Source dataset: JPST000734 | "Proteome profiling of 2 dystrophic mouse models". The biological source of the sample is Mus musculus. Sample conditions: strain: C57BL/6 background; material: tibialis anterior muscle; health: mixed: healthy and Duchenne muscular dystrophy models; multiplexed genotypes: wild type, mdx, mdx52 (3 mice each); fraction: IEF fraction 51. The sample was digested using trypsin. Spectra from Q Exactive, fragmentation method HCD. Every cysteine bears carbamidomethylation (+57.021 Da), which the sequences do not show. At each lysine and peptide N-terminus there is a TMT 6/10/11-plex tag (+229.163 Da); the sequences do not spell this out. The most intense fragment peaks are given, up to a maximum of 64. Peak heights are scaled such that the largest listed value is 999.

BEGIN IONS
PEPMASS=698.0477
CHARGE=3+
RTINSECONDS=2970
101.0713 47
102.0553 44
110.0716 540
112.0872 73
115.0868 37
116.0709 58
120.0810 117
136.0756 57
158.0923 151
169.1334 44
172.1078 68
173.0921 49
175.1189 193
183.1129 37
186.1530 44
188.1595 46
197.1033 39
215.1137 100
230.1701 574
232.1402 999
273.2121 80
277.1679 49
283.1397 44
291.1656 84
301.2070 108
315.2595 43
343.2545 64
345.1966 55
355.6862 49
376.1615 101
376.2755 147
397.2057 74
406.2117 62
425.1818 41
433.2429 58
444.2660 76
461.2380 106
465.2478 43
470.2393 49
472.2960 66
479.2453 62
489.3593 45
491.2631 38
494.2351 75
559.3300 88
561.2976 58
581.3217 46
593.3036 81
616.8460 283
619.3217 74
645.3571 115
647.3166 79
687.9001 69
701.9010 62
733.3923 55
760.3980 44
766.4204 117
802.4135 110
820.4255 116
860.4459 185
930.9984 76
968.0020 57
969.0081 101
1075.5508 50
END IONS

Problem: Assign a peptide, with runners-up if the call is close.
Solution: {"ACWLKDGIELTDGR": "almost certain, 99%"}

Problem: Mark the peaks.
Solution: 102.0553: E immonium, 112.0872: R-17 immonium, 158.0923: y1-17, 175.1189: y1, 215.1137: y2-17, 230.1701: intact tag, 232.1402: y2, 273.2121: a1, 301.2070: b1, 433.2429: a2, 461.2380: b2, 559.3300: b5^2+, 561.2976: y5, 616.8460: b6^2+, 619.3217: a3, 645.3571: b7^2+, 647.3166: b3, 701.9010: b8^2+, 760.3980: b4, 766.4204: b9^2+, 860.4459: y8, 930.9984: b12^2+

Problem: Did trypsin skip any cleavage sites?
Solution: Missed cleavage count: 1; located after K5.